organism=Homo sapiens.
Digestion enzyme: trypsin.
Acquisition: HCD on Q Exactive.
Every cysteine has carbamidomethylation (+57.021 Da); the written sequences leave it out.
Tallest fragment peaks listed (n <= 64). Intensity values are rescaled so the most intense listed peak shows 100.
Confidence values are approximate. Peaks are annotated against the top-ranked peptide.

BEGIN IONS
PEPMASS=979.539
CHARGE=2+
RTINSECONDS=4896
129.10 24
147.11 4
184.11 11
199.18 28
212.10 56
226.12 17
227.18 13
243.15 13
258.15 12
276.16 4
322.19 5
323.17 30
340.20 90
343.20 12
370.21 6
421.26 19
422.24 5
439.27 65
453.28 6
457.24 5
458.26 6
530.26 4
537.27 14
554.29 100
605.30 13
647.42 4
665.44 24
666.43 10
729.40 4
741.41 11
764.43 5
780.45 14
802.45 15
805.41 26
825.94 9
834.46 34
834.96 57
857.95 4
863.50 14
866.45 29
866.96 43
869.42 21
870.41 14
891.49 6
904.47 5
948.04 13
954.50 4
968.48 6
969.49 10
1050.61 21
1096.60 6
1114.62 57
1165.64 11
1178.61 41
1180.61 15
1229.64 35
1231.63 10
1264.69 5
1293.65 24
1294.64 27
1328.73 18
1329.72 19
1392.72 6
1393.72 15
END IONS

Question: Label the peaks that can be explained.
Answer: 147.11 is y1 +K | 276.16 is y2 +E | 869.42 is y7 | 968.48 is y8 +V | 1178.61 is y10 +PL | 1293.65 is y11 +D | 1392.72 is y12 +V | 866.45 is y15++ +PNK | 227.18 is b2 +IL | 665.44 is b6 | 780.45 is b7 +D | 439.27 is b8++ +P | 129.10 is y1-H2O | 258.15 is y2-H2O | 458.26 is y4-CH4SO | 605.30 is y5-CH4SO | 805.41 is y7-CH4SO | 1114.62 is y10-CH4SO | 1229.64 is y11-CH4SO | 834.46 is y15-CH4SO++ | 857.95 is y15-NH3++ | 647.42 is b6-H2O | 199.18 is a2 | 340.20 is int. PNK | 343.20 is int. KVD | 453.28 is int. LPNK | 457.24 is int. NKVD | 554.29 is int. PNKVD | 834.96 is y15-CH4SO++ isotope | 866.96 is y15++ isotope | 1294.64 is y11 isotope

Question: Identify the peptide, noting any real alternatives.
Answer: ILPNKVDPLVSLM[Oxidation]M[Oxidation]VEK
Conf.: 0.99

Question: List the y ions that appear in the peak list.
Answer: y1, y2, y7, y8, y10, y11, y12 and y15.

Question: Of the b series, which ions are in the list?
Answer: b2, b6, b7 and b8.

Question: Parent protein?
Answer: 26S proteasome regulatory subunit 8 (PSMC5, P62195), residues 126 to 142.